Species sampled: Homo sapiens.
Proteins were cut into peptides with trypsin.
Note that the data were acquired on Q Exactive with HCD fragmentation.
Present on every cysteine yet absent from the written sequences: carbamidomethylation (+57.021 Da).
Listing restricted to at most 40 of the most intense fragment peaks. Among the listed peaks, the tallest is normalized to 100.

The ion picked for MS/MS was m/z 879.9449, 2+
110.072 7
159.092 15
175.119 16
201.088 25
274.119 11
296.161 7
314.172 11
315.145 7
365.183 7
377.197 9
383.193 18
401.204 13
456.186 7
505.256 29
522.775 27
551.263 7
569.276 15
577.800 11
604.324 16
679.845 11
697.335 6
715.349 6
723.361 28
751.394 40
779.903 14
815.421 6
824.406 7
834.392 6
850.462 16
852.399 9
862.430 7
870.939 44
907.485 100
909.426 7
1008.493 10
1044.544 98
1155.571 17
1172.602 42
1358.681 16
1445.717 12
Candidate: EALSWQHGVFVGAAMR (very high)
PTMs: none; Elemental formula: C79H119N23O21S; Theoretical neutral mass: 1757.8672 Da; Intensity explained: 95%; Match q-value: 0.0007; Species: Homo sapiens; Neutral mass: 1757.875 Da; Specificity: one end was not made by the enzyme
Peak labels:
- 175.119: y1
- 377.197: y3
- 505.256: y5
- 604.324: y6
- 751.394: y7
- 850.462: y8
- 907.485: y9
- 1044.544: y10
- 522.775: y10++
- 1172.602: y11
- 1358.681: y12
- 679.845: y12++
- 1445.717: y13
- 723.361: y13++
- 779.903: y14++
- 815.421: y15++
- 201.088: b2
- 314.172: b3
- 401.204: b4
- 715.349: b6
- 852.399: b7
- 909.426: b8
- 1008.493: b9
- 1155.571: b10
- 296.161: b3-H2O
- 383.193: b4-H2O
- 569.276: b5-H2O
- 697.335: b6-H2O
- 834.392: b7-H2O
- 824.406: a7
- 870.939: parent-H2O++
- 274.119: internal SW
- 315.145: internal WQ
- 110.072: Imm-H
- 159.092: Imm-W